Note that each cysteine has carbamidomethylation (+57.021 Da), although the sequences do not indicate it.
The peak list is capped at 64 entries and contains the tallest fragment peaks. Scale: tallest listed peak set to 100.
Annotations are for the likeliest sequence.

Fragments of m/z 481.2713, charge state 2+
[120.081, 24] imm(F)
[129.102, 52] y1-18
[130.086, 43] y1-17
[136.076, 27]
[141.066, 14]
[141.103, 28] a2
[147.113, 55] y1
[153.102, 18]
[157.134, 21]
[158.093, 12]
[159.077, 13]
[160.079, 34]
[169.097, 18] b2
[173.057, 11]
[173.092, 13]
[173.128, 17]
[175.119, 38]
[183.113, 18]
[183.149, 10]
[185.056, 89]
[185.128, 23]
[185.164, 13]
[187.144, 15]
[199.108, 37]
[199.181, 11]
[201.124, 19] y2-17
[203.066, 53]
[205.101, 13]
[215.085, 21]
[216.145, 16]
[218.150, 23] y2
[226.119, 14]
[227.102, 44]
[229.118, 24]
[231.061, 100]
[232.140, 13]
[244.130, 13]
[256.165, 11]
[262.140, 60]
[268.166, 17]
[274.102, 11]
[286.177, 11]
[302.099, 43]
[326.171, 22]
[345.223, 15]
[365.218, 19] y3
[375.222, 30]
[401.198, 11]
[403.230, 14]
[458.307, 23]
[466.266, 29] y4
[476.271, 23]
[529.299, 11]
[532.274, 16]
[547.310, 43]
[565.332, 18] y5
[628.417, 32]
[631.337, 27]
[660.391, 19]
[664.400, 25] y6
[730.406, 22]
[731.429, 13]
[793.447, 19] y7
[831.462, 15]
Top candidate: APEVVTFAK [99%]
Mods: none
Theoretical neutral mass: 960.5280 Da
Precursor error: +0.0 ppm
Share of listed intensity explained: 23%
Bonds covered: 7 of 8
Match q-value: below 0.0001
Source protein: 3,4-dihydroxy-2-butanone 4-phosphate synthase (ribB, B4EW41)
Protein positions: 185-193
Organism: Proteus mirabilis
Residues the ladder does not order: A1-P2
Probably co-isolated: DDALATLDK [z=2] - b2 231.061, y2 262.140, b3 302.099, y3 375.222, y4 476.271, y5 547.310, y6 660.391, y7 731.429

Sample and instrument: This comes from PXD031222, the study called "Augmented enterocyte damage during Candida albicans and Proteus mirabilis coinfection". Organisms in this study: Candida albicans and Proteus mirabilis HI4320. Enzyme: trypsin. Note that the instrument was Q Exactive HF.